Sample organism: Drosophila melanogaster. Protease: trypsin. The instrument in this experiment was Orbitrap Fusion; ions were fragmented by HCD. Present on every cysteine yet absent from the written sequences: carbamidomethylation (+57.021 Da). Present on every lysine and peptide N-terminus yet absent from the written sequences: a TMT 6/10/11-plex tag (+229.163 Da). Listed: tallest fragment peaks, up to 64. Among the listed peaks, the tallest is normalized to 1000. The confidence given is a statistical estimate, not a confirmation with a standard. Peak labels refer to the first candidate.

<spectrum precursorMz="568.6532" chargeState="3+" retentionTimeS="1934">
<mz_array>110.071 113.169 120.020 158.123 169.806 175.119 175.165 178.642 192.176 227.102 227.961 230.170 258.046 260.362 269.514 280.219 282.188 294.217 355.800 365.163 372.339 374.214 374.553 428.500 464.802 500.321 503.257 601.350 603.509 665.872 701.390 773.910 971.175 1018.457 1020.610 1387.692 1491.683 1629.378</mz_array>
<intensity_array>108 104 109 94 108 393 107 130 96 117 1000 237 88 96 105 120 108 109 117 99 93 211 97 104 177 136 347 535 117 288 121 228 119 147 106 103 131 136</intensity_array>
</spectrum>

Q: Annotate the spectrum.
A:
175.119 → y1
374.214 → y3
503.257 → y4
1018.457 → y9
294.217 → b1^2
464.802 → b4^2
500.321 → b5^2
601.350 → b7^2
665.872 → b8^2
701.390 → b9^2
230.170 → intact tag

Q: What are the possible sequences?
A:
- KVQNASDEAQR 0.99